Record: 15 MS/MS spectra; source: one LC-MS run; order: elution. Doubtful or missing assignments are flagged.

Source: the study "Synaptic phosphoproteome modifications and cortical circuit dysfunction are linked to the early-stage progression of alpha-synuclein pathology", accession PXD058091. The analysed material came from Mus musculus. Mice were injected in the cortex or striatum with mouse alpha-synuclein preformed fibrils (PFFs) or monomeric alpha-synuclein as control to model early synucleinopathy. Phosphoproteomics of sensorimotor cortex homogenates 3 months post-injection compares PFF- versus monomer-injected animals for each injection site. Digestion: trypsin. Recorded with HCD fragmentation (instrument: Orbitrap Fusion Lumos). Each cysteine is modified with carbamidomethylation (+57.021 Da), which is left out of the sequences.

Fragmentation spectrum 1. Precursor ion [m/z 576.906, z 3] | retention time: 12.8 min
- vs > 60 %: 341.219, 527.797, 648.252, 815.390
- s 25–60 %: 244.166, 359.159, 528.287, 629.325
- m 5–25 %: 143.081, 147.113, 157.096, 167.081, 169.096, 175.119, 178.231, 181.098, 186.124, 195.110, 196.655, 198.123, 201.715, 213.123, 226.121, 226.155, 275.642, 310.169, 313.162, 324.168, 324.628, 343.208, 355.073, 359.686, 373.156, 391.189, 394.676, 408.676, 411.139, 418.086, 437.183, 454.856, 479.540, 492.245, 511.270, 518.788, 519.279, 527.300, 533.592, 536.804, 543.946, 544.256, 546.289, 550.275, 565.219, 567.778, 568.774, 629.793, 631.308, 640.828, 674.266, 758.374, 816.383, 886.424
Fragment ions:
341.219,y3
815.390,y9
648.252,b6-H3PO4
629.325,y7
244.166,y2
886.424,y10
373.156,b7-H3PO4++
147.113,y1
492.245,y11++
758.374,y8
437.183,b9-H3PO4++
408.676,b8-H3PO4++
565.219,b5
324.628,b6-H3PO4++
411.139,b3
169.096,internal PA
226.121,internal PAG
313.162,b3-H3PO4
226.155,y2-H2O
ID: SRS(ph)PGT(ph)PAGEGSGSPPK
Match confidence: low, 60%
Other possibilities: S(ph)RSPGT(ph)PAGEGSGSPPK (very low, 35%)
The peaks do not settle the modification site.

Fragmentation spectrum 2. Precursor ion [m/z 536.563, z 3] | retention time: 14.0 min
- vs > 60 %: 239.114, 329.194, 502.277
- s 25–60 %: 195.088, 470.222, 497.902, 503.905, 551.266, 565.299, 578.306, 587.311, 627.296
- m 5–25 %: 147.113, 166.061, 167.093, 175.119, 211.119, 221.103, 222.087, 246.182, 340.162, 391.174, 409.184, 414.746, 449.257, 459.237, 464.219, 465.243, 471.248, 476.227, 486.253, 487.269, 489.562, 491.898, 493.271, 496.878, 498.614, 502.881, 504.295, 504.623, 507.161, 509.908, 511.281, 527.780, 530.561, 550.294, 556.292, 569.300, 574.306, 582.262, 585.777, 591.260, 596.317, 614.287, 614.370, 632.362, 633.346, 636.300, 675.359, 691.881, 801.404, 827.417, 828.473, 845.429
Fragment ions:
239.114,b2
329.194,y3
502.277,y10-H3PO4++
503.905,precursor-H3PO4+++
551.266,y10++
636.300,y12-H3PO4++
530.561,precursor-H2O+++
175.119,y1
409.184,b4-H3PO4
211.119,a2
502.881,y13+++
591.260,b11-H3PO4++
585.777,y11-H3PO4++
221.103,b2-H2O
507.161,b4
340.162,b3
ID: THTS(ph)PPRAPSS(ph)PGR
Match confidence: moderate, 65%
Other possibilities: THTS(ph)PPRAPS(ph)SPGR (very low, 20%)
The peaks do not settle the modification site.

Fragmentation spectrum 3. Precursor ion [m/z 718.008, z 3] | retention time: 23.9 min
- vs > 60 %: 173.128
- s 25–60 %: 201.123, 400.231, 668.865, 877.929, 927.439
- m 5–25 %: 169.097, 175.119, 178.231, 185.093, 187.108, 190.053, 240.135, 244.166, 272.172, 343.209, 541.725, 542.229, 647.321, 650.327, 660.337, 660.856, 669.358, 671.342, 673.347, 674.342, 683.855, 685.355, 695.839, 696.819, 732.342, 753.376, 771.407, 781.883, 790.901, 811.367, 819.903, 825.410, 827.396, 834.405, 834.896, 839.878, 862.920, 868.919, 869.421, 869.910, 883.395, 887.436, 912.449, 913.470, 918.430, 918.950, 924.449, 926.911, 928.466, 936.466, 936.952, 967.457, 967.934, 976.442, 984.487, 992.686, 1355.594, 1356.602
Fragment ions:
173.128,a2
201.123,b2
400.231,y3
877.929,y18-H3PO4++
175.119,y1
926.911,y18++
834.405,y17-H3PO4++
696.819,y12++
976.442,y19++
883.395,y17++
185.093,internal PS
732.342,y13++
187.108,internal VS
839.878,y16++
169.097,internal VS-H2O
967.934,y19-NH3++
671.342,b8-H2O
811.367,y15++
ID: TVVSSGSAAGEGEVRPST(ph)PQR
Match confidence: low, 55%
Other possibilities: TVVSSGSAAGEGEVRPS(ph)TPQR (very low, 30%)
The peaks do not settle the modification site.

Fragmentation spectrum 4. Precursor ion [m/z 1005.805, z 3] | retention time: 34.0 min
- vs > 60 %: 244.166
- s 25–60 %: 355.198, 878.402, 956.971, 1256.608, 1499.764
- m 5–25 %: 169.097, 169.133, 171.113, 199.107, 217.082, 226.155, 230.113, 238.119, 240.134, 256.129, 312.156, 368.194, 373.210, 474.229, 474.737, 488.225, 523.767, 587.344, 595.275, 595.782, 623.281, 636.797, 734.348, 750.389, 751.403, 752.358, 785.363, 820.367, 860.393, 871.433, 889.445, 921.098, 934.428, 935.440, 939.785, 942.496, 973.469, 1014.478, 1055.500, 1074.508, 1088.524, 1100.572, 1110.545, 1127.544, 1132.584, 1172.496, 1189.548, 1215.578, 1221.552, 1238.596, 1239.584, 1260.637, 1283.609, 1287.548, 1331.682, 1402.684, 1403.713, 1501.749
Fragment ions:
244.166,y2
1499.764,y14
878.402,b10-H3PO4
355.198,y3-H2O
750.389,y14++
1132.584,y10
1331.682,y12
240.134,internal PAA
226.155,y2-H2O
171.113,a2
368.194,internal QPAA
1287.548,b13
1260.637,y11
238.119,b3-H2O
256.129,b3
587.344,y5
199.107,b2
312.156,internal PVD
1074.508,b12-H3PO4
217.082,internal DT
752.358,b8
373.210,y3
169.097,internal PA
1189.548,b13-H3PO4
734.348,b8-H2O
230.113,internal TQ
1283.609,y24++
1172.496,b12
ID: TPGPPSSQGS(ph)PVDTQPAAQKDSSQTLEPK
Match confidence: high, 90%
Molecular formula: C123H200N35O51P
Order taken from the database: T1-P2, S6-Q8, G9-V12, T14-Q15, P16-A17, K20-Q24, T25-L26, P28-K29

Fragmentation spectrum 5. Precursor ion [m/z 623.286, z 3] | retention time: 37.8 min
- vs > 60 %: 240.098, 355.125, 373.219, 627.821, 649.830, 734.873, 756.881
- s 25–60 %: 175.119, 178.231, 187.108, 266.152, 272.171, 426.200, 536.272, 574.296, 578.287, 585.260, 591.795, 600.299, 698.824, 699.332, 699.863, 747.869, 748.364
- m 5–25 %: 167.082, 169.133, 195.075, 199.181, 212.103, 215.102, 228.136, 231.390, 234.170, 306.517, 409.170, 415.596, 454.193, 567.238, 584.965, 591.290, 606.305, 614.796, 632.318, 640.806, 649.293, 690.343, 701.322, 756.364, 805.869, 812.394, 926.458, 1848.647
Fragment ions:
355.125,b3-H2O
649.830,y11-H3PO4++
240.098,b2-H2O
756.881,y13-H3PO4++
373.219,y3
175.119,y1
699.332,b6
748.364,y12++
600.299,y10-H3PO4++
698.824,y11++
585.260,y9++
187.108,internal DV-CO
536.272,y9-H3PO4++
805.869,y13++
454.193,b4-H2O
649.293,y10++
228.136,internal VQ
756.364,b7
215.102,internal DV
ID: EQDVVQGWRETS(ph)PTR
Match confidence: high, 85%
Other possibilities: EQDVVQGWRET(ph)SPTR (very low, 10%)
The peaks do not settle the modification site.
Molecular formula: C75H119N24O30P
Order taken from the database: E1-Q2, W8-S12, P13-T14

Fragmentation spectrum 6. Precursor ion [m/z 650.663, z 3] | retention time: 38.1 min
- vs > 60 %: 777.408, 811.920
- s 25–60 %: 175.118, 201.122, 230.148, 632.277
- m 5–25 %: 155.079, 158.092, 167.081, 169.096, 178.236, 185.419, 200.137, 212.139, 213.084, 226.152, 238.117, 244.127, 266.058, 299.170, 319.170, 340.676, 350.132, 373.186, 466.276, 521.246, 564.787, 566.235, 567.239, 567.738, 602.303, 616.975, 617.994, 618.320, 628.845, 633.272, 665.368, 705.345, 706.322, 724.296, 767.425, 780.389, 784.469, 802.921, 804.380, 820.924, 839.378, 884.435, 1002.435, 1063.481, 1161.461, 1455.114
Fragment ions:
777.408,y14++
811.920,y15-H3PO4++
175.118,y1
230.148,b2
632.277,b11++
617.994,precursor-H3PO4+++
299.170,b3-H3PO4
616.975,y16+++
212.139,b2-H2O
158.092,y1-NH3
784.469,y7
628.845,y11++
169.096,internal PA
ID: TKS(ph)PAEEELTPSAVVRR
Match confidence: high, 90%
Molecular formula: C79H137N24O31P
Order taken from the database: P4-E6, E7-T10, S12-R16

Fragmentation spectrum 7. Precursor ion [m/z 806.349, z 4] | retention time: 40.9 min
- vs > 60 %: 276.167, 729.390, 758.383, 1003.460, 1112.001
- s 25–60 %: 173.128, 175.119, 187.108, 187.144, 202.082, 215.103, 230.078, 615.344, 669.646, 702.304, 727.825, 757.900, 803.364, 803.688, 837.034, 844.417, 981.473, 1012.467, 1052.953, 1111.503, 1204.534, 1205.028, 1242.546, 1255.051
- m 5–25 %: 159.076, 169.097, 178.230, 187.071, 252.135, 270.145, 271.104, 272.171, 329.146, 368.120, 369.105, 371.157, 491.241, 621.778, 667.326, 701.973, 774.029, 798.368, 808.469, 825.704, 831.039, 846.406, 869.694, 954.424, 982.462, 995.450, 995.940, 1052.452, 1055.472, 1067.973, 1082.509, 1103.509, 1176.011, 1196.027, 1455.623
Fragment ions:
729.390,y6
1003.460,y17-H3PO4++
276.167,y2
1112.001,y19-H3PO4++ 13C
844.417,y7
615.344,y5
1205.028,y21-H3PO4++ 13C
727.825,y12++
1052.953,y17++ 13C
702.304,y17+++ 13C
215.103,b2
1242.546,y10
1111.503,y19-H3PO4++
981.473,y8
202.082,internal NS
1255.051,y22-H3PO4++
175.119,y1
187.108,a2
1204.534,y21-H3PO4++
230.078,internal DN
1052.452,y17++
869.694,y22+++
491.241,y8++
621.778,y10++
329.146,b3
1176.011,y20-H3PO4++
701.973,y17+++
1082.509,y9
187.071,internal GE
1067.973,y18-H3PO4++
159.076,internal TG
ID: VDNSSLTGESEPQTRS(ph)PDCTHDNPLETR
Match confidence: moderate, 80%
Other possibilities: VDNSSLTGESEPQT(ph)RSPDCTHDNPLETR (very low, 15%)
The peaks do not settle the modification site.

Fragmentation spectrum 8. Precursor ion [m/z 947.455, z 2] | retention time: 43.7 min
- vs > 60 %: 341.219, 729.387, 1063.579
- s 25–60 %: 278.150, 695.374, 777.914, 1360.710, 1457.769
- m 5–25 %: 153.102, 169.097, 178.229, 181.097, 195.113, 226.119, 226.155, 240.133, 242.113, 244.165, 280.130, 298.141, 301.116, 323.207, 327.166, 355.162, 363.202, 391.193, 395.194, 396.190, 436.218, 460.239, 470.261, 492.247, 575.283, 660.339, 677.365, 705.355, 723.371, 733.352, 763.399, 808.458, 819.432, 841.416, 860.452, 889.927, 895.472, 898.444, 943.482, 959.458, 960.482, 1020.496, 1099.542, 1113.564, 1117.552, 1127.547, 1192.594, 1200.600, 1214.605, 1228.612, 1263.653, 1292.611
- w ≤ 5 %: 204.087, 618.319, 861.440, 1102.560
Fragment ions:
341.219,y3
729.387,y14++
1063.579,y10
777.914,y15++
695.374,y6
1360.710,y13
1457.769,y14
492.247,internal PPPAE
819.432,y16-H3PO4++
244.165,y2
355.162,internal PQE
395.194,internal PPAE
733.352,b8-H3PO4
195.113,internal PP
808.458,y7
363.202,internal PPPA
298.141,internal PAE
436.218,b5-H3PO4
169.097,internal PA
242.113,b3-H3PO4
323.207,y3-H2O
470.261,y4
280.130,internal PAE-H2O
226.119,internal PQ
677.365,y6-H2O
1263.653,y12
226.155,y2-H2O
ID: SAT(ph)PPPAEPASLPQEPPK
Match confidence: high, 90%
Other possibilities: S(ph)ATPPPAEPASLPQEPPK (very low, 10%)
The peaks do not settle the modification site.
Molecular formula: C81H129N20O30P
Order taken from the database: S1-T3, A7-E8, P9-S11, P13-Q14, P17-K18

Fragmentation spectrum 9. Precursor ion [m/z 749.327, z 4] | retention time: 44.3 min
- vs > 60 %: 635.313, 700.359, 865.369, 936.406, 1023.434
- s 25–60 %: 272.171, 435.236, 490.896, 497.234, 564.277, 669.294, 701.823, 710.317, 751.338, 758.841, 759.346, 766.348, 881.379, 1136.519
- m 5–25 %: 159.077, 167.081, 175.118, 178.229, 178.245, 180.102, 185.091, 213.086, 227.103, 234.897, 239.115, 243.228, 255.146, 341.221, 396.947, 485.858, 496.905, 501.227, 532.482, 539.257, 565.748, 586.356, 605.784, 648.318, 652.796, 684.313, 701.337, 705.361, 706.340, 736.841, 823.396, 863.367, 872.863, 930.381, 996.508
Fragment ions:
936.406,y8
1023.434,y9
865.369,y7
635.313,y5
881.379,b9
766.348,b8
435.236,y3
710.317,b14-H3PO4++
759.346,b15-H3PO4++ 13C
669.294,b7
1136.519,y10
758.841,b15-H3PO4++
564.277,y4
272.171,y2
175.118,y1
227.103,internal EP
185.091,a2
213.086,b2
255.146,y2-NH3
863.367,b9-H2O
159.077,internal SA
ID: DPGGRGEPDPERSS(ph)PPM(ox)LSADDAEYPR
Match confidence: moderate, 70%
Other possibilities: DPGGRGEPDPERS(ph)SPPM(ox)LSADDAEYPR (very low, 20%)
The peaks do not settle the modification site.

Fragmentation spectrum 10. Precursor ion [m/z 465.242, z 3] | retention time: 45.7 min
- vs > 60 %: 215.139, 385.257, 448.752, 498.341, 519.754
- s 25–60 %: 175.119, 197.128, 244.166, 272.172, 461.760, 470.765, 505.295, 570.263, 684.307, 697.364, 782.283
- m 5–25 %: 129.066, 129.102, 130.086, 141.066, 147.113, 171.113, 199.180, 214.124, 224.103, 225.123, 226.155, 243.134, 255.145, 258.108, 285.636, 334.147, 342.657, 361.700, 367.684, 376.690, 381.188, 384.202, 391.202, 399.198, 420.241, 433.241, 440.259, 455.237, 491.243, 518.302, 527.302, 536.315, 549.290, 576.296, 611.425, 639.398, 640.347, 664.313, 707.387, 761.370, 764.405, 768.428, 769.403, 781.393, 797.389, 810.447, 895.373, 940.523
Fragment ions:
519.754,y9++
215.139,a2
244.166,y2
697.364,precursor++
470.765,y9-H3PO4++
129.102,y1-H2O
576.296,y10++
527.302,y10-H3PO4++
147.113,y1
491.243,y8++
433.241,b8-NH3++
225.123,b2-H2O
243.134,b2
226.155,y2-H2O
391.202,y6++
258.108,internal GAE
130.086,y1-NH3
781.393,y6
940.523,y9-H3PO4
ID: ELLGAELRTS(ph)PK
Match confidence: high, 85%
Other possibilities: ELLGAELRT(ph)SPK (very low, 10%)
The peaks do not settle the modification site.
Molecular formula: C57H101N16O22P
Order taken from the database: E1-L2, A5-E6, L7-S10

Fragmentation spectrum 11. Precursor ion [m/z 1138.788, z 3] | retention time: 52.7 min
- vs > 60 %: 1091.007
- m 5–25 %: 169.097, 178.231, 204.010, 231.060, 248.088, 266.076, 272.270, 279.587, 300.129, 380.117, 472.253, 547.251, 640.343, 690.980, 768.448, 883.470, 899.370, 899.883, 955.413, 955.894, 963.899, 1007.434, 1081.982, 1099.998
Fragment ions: none
ID: no peptide assigned

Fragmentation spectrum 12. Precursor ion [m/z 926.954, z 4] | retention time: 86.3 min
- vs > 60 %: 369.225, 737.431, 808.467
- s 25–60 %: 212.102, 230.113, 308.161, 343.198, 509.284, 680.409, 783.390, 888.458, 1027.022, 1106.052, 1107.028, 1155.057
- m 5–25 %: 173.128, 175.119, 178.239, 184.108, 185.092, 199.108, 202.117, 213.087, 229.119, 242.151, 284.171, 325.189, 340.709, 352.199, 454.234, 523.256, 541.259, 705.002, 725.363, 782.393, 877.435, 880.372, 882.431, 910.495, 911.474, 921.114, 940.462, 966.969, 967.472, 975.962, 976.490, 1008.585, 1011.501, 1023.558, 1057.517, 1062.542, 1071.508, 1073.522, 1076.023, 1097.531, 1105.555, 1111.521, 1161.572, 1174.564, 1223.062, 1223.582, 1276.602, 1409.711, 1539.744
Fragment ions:
737.431,y7
369.225,y3
808.467,y8
680.409,y6
1106.052,y21-NH3++
343.198,internal ASLA
175.119,y1
325.189,internal PNL
967.472,b19-H3PO4++ 13C
1223.062,b23-H2O++
242.151,internal LAG
1008.585,y10
966.969,b19-H3PO4++
352.199,y3-NH3
340.709,y6++
ID: S(ph)AEKELSSAVSPPNLHSDTPTFSYASLAGPTIPPR
Match confidence: very low, 25%
Other possibilities: SAEKELSSAVS(ph)PPNLHSDTPTFSYASLAGPTIPPR (very low, 15%); SAEKELS(ph)SAVSPPNLHSDTPTFSYASLAGPTIPPR (very low, 10%); SAEKELSS(ph)AVSPPNLHSDTPTFSYASLAGPTIPPR (very low, 10%)
The peaks do not settle the modification site.

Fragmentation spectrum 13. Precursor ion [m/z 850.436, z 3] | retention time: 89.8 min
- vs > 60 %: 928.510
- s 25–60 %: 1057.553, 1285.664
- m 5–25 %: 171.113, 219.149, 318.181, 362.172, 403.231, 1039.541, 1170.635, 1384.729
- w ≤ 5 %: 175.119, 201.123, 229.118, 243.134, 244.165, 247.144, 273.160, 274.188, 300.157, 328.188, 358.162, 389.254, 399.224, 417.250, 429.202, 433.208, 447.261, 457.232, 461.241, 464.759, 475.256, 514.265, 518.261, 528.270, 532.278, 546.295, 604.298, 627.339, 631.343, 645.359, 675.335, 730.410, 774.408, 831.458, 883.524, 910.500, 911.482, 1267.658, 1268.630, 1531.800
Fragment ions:
171.113,b2
883.524,y9
244.165,y2
627.339,b12-H3PO4++
ID: AVS(ph)EVSINRSLDSLDPAGLLTSPK
Match confidence: very low, 15%
Other possibilities: AVSEVS(ph)INRSLDSLDPAGLLTSPK (very low, 15%); AVSEVSINRSLDS(ph)LDPAGLLTSPK (very low, 10%); AVSEVSINRS(ph)LDSLDPAGLLTSPK (very low, 10%)
The peaks do not settle the modification site.

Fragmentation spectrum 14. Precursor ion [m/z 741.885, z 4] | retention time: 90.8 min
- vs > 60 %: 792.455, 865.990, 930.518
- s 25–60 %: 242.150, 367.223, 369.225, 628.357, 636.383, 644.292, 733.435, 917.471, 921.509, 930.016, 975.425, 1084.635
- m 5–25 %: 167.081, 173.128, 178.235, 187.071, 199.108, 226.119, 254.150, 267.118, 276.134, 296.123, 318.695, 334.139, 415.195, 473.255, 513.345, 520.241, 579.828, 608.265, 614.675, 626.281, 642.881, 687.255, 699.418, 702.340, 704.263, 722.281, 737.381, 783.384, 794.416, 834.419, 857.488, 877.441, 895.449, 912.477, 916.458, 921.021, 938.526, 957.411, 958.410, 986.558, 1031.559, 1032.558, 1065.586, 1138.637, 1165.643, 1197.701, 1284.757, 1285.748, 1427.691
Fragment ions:
865.990,y16++
792.455,y15++
930.518,y17++ 13C
921.509,y17-NH3++
930.016,y17++
1084.635,y10
242.150,b2
975.425,b9-H2O
699.418,y13++
642.881,y12++
1284.757,y12
187.071,internal GE
895.449,b9-H3PO4
513.345,y5
1165.643,y22++
986.558,y18++
704.263,b6-H2O
334.139,internal FGE
794.416,b8-H3PO4
921.021,y17-H2O++
722.281,b6
276.134,internal QF
857.488,y16-NH3++
1197.701,y11
737.381,precursor-H2O++++
1065.586,y20++
ID: QLS(ph)PESLGTLQFGELSLGKEEKGPLVK
Match confidence: high, 85%
Molecular formula: C129H215N32O45P
Order taken from the database: Q1-L2, S3-E5, G8-T9, G13-E14, G18-K22, G23-K27

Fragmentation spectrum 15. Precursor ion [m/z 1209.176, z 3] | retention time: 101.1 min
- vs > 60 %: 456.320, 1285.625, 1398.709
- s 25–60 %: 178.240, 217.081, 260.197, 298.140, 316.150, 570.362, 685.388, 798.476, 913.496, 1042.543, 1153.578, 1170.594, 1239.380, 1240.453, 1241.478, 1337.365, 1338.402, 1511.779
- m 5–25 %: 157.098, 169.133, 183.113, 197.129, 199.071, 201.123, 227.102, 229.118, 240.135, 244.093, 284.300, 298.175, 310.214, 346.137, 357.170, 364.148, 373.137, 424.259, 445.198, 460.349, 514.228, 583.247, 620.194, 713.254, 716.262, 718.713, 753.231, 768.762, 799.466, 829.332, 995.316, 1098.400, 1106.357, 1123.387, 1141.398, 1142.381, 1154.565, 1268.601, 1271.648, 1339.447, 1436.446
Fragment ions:
456.320,y4
1398.709,y12
1285.625,y11
570.362,y5
1042.543,y9
260.197,y2
913.496,y8
1170.594,y10
1239.380,b14-H3PO4
298.140,internal EVS-H2O
1511.779,y13
685.388,y6
217.081,internal SE
1337.365,b14
316.150,internal EVS
798.476,y7
1153.578,y10-NH3
229.118,internal EV
1268.601,y11-NH3
201.123,internal EV-CO
244.093,internal DQ
1436.446,b15
199.071,internal SE-H2O
197.129,internal PV
310.214,internal PVL
169.133,internal PV-CO
364.148,internal ESF
995.316,b12-H3PO4
373.137,internal DQE
ID: TGGGGGAS(ph)GS(ph)DEDEVSEVESFILDQEDLDNPVLK
Match confidence: low, 45%
Other possibilities: T(ph)GGGGGAS(ph)GSDEDEVSEVESFILDQEDLDNPVLK (very low, 25%); T(ph)GGGGGASGS(ph)DEDEVSEVESFILDQEDLDNPVLK (very low, 15%)
The peaks do not settle the modification site.